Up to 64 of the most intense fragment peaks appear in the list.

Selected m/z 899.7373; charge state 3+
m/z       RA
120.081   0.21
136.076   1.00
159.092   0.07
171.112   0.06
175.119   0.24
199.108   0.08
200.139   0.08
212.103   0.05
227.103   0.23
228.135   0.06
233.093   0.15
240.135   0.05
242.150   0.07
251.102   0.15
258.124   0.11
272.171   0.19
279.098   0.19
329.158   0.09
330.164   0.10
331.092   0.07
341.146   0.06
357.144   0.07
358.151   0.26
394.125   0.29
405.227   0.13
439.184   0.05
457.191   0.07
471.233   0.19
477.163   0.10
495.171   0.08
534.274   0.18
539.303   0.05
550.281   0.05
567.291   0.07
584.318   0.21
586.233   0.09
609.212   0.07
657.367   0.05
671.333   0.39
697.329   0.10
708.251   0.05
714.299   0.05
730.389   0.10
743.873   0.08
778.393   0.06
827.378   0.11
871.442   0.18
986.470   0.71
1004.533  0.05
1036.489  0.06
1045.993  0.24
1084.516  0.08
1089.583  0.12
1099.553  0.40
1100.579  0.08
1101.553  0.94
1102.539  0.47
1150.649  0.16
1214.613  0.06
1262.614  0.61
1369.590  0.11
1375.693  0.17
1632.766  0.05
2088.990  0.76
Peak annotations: {"imm. Y": 136.076, "int(PE-CO)": 199.108, "int(NP)": 212.103, "int(PE)": 227.103, "int(QL)": 242.150, "a2": 251.102, "b2": 279.098, "int(NPE)": 341.146, "b3": 394.125, "int(PETE)": 457.191, "b4-H2O": 477.163, "b4": 495.171, "y9 2+": 550.281, "int(PETEE)": 586.233, "b5": 609.212, "int(PETEEQ)": 714.299, "y12-NH3 2+": 743.873, "y7": 871.442, "y8": 986.470, "y17-NH3 2+": 1036.489, "y9": 1099.553, "y10": 1262.614, "y11": 1375.693, "y13": 1632.766, "y17": 2088.990}
First choice: YDDTNPETEEQLYIDS(+27.99)IHEMVK, speculative

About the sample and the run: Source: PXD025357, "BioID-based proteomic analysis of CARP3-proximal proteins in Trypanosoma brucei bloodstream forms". organism=Trypanosoma brucei. Sample conditions: material: cells; time: bloodstream form. The proteins had been digested by trypsin. Instrument: Q Exactive. Charge deconvolution was applied to those fragments whose charge was readable.